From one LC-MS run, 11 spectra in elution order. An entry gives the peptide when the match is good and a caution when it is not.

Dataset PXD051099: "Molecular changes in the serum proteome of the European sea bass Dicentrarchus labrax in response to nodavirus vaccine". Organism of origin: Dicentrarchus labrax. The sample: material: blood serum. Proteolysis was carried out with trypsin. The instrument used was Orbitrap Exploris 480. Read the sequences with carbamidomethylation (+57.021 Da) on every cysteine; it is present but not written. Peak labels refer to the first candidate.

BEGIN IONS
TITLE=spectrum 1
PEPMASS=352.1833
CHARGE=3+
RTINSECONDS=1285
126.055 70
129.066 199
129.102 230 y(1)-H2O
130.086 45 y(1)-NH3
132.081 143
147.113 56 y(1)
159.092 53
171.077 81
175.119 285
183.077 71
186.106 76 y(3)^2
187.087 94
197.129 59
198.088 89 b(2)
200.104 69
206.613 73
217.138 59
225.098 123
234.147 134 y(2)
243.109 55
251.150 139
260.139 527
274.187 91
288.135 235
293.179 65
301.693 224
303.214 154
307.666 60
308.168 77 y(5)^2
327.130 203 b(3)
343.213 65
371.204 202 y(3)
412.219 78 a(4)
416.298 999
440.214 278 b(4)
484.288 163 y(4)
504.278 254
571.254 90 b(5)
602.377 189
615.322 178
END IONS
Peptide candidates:
1) QS[-18.0106]EIMLHSK	55%
2) QSE[-18.0106]IMLHSK	35%
Protein match: Hephaestin (cp, A0A8C4EIT7)

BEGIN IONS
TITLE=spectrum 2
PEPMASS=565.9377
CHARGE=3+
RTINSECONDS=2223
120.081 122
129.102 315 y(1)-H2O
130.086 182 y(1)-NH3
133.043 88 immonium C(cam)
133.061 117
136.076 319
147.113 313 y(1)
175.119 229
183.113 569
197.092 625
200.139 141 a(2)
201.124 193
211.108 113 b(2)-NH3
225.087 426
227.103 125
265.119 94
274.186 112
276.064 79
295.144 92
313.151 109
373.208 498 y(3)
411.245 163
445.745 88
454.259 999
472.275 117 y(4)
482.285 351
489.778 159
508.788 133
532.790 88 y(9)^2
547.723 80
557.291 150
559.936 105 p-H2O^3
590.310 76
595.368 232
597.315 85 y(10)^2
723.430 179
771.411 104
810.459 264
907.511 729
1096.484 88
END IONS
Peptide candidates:
1) QVDCQ[+0.9840]LNDHIVPEK	60%
2) Q[+0.9840]VDCQLNDHIVPEK	20%
3) QVDCQLN[+0.9840]DHIVPEK	5%
Protein match: Cystatin kininogen-type domain-containing protein (kng1, A0A8P4KQN8)

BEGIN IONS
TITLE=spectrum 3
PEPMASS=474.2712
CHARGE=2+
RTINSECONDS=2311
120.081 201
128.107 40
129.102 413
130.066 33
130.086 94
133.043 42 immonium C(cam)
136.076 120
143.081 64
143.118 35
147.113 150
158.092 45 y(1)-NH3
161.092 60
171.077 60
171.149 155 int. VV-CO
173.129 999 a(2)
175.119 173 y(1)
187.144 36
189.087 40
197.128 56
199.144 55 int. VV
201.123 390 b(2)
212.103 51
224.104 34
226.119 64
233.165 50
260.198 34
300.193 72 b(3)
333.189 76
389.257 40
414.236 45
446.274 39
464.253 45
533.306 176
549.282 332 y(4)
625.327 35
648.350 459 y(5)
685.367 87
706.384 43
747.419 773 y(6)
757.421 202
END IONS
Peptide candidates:
1) SIVVCTLR	99%
Matched intensity: 59% | Protein match: Ribonuclease A-domain domain-containing protein (A0A8C4EP39) | Specificity: one end was not made by the enzyme

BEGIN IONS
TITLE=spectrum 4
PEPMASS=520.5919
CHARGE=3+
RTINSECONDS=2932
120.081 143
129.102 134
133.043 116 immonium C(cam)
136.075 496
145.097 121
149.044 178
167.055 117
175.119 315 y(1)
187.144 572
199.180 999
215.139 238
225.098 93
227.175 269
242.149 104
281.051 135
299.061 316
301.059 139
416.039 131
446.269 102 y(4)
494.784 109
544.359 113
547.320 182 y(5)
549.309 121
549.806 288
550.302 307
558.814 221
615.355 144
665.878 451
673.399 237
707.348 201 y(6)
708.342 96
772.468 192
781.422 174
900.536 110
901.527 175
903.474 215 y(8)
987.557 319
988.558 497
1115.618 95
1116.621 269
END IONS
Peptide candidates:
1) TW[+31.9898]SHLPVCTSALR	35%

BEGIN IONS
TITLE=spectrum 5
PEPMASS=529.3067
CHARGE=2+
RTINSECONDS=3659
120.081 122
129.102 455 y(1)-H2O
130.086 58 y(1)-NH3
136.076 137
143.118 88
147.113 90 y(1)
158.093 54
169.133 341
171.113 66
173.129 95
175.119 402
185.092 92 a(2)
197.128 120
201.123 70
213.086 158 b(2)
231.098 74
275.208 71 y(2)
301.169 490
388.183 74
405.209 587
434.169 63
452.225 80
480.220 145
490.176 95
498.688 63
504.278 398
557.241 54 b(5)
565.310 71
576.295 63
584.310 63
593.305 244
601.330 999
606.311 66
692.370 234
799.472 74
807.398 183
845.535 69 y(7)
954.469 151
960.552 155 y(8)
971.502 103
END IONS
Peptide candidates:
1) PDMNVLLKK	85%
Matched intensity: 17% | Protein match: Serpin peptidase inhibitor, clade G (C1 inhibitor), member 1 (serping1, A0A8C4IUI1) | Specificity: one end was not made by the enzyme

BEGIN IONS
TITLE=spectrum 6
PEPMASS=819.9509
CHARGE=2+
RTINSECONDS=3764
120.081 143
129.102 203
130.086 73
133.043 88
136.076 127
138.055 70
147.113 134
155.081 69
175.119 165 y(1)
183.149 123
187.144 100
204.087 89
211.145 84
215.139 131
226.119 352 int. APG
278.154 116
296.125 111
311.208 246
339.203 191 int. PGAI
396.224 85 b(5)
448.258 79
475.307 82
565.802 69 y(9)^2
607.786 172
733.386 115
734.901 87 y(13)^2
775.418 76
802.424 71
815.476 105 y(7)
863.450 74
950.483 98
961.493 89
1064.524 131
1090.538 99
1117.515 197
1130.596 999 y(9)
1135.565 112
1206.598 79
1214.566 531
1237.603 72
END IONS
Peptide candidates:
1) VAPGAIPW[+31.9898]QVSVQVR	40%

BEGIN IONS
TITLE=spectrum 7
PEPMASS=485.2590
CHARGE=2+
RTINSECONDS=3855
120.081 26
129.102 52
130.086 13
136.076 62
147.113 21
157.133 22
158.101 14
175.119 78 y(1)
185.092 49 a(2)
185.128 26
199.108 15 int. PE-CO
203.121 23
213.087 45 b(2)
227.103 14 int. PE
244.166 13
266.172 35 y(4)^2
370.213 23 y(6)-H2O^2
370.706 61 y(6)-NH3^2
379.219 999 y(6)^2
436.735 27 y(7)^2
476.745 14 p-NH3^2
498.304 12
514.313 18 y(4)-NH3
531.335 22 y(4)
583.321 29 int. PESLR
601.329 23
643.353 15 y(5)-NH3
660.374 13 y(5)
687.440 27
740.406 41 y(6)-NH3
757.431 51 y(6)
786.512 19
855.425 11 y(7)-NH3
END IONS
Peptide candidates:
1) PDPESLRR	99%
Matched intensity: 82% | Specificity: one end was not made by the enzyme

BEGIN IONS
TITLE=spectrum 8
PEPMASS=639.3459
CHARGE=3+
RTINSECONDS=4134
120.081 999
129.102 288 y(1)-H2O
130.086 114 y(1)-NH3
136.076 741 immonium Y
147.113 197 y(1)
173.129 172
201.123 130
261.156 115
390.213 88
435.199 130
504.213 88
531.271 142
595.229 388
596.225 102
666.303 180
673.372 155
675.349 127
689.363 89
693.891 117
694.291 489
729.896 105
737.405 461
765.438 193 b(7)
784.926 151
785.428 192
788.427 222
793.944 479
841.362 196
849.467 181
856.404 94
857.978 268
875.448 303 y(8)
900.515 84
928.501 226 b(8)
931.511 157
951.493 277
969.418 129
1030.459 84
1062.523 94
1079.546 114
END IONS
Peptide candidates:
1) IRPQVGNYLSDAIDNIK	90%
Matched intensity: 23% | Protein match: Apolipoprotein A-II (apoa2, A0A8C4DAE6) | Specificity: one end was not made by the enzyme

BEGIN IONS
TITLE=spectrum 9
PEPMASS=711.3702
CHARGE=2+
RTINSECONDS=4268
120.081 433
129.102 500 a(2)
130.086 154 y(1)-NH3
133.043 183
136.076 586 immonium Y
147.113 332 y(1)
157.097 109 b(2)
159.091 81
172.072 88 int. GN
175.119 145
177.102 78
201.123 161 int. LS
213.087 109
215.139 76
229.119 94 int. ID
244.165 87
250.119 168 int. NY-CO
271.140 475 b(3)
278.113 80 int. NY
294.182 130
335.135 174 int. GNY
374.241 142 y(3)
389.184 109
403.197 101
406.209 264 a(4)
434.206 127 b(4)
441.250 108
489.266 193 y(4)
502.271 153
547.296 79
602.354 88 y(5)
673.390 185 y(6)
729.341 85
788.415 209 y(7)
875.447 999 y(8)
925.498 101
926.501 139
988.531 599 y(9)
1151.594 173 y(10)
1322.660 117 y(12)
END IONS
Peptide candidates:
1) VGNYLSDAIDNIK	99%
Matched intensity: 73% | Protein match: Apolipoprotein A-II (apoa2, A0A8C4DAE6) | Specificity: one end was not made by the enzyme

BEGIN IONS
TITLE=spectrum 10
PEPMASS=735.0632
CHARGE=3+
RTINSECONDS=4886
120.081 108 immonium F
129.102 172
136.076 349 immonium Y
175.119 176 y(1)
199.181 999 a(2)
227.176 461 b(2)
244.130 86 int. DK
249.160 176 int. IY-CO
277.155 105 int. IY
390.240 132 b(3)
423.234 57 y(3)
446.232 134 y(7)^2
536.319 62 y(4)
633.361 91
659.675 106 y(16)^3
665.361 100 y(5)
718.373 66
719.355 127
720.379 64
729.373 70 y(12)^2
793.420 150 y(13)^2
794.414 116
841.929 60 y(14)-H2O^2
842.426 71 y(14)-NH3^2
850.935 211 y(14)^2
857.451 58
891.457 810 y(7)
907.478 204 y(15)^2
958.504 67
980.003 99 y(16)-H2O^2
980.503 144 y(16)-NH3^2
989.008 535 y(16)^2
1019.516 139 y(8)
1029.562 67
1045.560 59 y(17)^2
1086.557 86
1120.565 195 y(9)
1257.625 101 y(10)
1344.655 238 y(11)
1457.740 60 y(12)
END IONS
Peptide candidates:
1) IIYLDKISHTQPEEITFR	99%
Matched intensity: 87% | Protein match: NTR domain-containing protein (A0A8C4F0G1) | Specificity: one end was not made by the enzyme

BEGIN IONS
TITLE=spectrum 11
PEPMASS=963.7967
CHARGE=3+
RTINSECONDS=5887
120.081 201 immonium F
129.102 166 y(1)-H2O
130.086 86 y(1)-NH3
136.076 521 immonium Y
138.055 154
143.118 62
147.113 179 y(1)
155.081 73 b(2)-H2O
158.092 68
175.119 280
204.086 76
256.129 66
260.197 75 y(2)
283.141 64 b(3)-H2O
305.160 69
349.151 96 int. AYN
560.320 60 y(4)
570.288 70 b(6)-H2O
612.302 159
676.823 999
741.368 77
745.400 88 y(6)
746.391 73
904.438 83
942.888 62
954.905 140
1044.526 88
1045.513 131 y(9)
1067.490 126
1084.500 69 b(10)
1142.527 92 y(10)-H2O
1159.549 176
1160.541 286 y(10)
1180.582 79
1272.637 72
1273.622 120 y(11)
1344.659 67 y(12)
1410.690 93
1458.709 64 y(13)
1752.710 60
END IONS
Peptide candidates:
1) ATQSSLYEFGIAYNAIDGN[+0.9840]QANNWIK	30%
2) ATQSSLYEFGIAYNAIDGNQAN[+0.9840]NWIK	30%
3) ATQSSLYEFGIAYNAIDGNQ[+0.9840]ANNWIK	25%
Protein match: Fucose binding lectin (B5AXH0)